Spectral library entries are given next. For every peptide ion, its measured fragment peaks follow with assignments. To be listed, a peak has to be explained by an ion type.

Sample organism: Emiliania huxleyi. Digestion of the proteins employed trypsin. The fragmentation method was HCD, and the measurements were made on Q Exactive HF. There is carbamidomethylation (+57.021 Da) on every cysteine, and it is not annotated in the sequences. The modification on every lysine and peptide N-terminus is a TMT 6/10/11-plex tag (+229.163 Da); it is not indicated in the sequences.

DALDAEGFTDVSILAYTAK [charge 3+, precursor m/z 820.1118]
120.0812 88 F immonium
136.0760 23 Y immonium
169.0974 5 int. VS-H2O
173.1288 8 int. SI-CO
177.1026 13 int. GF-CO
187.1080 16 int. VS
199.0716 5 int. TD-H2O
201.0874 6 int. AE
201.1238 7 int. SI
205.0974 6 int. GF
217.0823 8 int. TD
230.1706 61 intact tag
231.1132 7 int. FT-H2O
249.1237 5 int. FT
345.1976 9 b(1)+
376.2762 100 y(1)+
416.2346 9 b(2)+
447.3134 67 y(2)+
529.3190 11 b(3)+
548.3613 41 y(3)+
644.3460 33 b(4)+
711.4247 22 y(4)+
715.3831 17 b(5)+
782.4619 10 y(5)+
844.4255 22 b(6)+
895.5461 6 y(6)+
901.4476 42 b(7)+
1048.5170 9 b(8)+
Confidence: high

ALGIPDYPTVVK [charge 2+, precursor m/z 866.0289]
136.0760 9 Y immonium
185.0922 3 int. PD-CO
213.0873 8 int. PD
230.1705 100 intact tag
273.2126 23 a(1)+
301.2077 42 b(1)+
376.1512 4 int. PDY
376.2762 42 y(1)+
386.2968 8 a(2)+
414.2917 30 b(2)+
443.3175 3 a(3)+
471.3134 86 b(3)+
475.3448 15 y(2)+
556.4025 20 y(3)-H2O+
574.4130 5 y(3)+
584.3974 23 b(4)+
772.5142 8 y(5)+
796.4775 8 b(6)+
935.5775 10 y(6)+
1147.6567 4 y(8)+
Confidence: high

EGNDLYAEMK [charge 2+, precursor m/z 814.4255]
136.0758 6 Y immonium
230.1704 100 intact tag
331.2179 15 a(1)+
359.2130 19 b(1)+
376.2760 29 y(1)+
416.2351 4 b(2)+
502.2828 4 a(3)+
507.3164 17 y(2)+
530.2768 7 b(3)+
636.3594 6 y(3)+
645.3044 52 b(4)+
707.3966 8 y(4)+
758.3888 9 b(5)+
870.4586 5 y(5)+
893.4565 5 a(6)+
921.4518 9 b(6)+
983.5427 8 y(6)+
992.4869 7 b(7)+
1121.5320 3 b(8)+
Confidence: high

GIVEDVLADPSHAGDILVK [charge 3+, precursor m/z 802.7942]
110.0717 72 H immonium
181.1086 7 int. HA-CO
209.1036 13 int. HA
213.0871 6 int. DP
225.0986 6 int. SH
230.1705 100 intact tag
287.1919 16 b(1)+
300.1558 7 int. LAD
372.2811 15 a(2)+
376.2760 84 y(1)+
381.1518 9 int. HAGD
400.2760 24 b(2)+
475.3445 34 y(2)+
499.3448 14 b(3)+
565.2372 10 int. PSHAGD
588.4289 26 y(3)+
628.3878 11 b(4)+
701.5128 17 y(4)+
743.4139 48 b(5)+
842.4828 24 b(6)+
873.5609 20 y(6)+
944.5986 17 y(7)+
955.5662 17 b(7)+
1141.6311 18 b(9)+
Confidence: high